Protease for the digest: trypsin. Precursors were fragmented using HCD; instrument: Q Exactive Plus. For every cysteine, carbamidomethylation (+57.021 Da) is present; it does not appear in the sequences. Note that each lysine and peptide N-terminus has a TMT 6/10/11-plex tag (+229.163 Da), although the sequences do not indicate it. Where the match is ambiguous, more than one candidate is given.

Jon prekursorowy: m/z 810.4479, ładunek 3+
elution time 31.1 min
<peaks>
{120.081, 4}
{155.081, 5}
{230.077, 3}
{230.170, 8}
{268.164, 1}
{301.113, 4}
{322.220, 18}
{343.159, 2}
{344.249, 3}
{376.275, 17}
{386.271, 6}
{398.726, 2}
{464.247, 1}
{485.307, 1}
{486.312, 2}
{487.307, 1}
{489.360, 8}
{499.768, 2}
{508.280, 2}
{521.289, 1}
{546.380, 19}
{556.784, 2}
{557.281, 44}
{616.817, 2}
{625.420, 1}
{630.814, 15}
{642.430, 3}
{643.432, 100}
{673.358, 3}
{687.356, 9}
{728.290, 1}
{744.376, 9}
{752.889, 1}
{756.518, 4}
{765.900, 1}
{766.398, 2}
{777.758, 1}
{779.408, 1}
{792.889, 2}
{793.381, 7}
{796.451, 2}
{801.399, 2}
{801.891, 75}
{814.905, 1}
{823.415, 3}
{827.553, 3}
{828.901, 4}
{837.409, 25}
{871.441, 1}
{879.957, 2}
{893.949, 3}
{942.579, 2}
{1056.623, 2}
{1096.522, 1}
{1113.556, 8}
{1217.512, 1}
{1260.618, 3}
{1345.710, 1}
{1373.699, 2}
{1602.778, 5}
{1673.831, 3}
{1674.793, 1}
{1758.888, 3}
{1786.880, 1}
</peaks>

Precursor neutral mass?
2428.322 Da; that is (m/z − 1.00728) times 3.

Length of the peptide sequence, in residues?
Its length is 18 residues.

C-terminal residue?
Lysine [K].

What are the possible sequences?
  RPPSEMADFLNDAIPGLK [0.99]

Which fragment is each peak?
imm(F)	120.081
internal PG	155.081
internal ND	230.077
whole tag	230.170
internal IPG	268.164
internal NDA	301.113
y4 2+	322.220
internal LND	343.159
y1	376.275
b1	386.271
b5 2+	398.726
b6 2+	464.247
y2	489.360
b7 2+	499.768
y3	546.380
b8 2+	557.281
y4-H2O	625.420
b9 2+	630.814
y4	643.432
b10 2+	687.356
b11 2+	744.376
y5	756.518
b12-H2O 2+	792.889
b12-NH3 2+	793.381
b5	796.451
b12 2+	801.891
y6	827.553
b13-NH3 2+	828.901
b13 2+	837.409
b14 2+	893.949
y7	942.579
y8	1056.623
b8-NH3	1096.522
b8	1113.556
b9	1260.618
a10	1345.710
b10	1373.699
b12	1602.778
b13	1673.831
b14	1786.880

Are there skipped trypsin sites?
Missed sites: 0.

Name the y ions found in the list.
y1, y2, y3, y4, y5, y6, y7 and y8.

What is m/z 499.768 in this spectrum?
The signal at m/z 499.768 corresponds to b7 2+, namely the first 7 residues (RPPSEMA), charge 2+.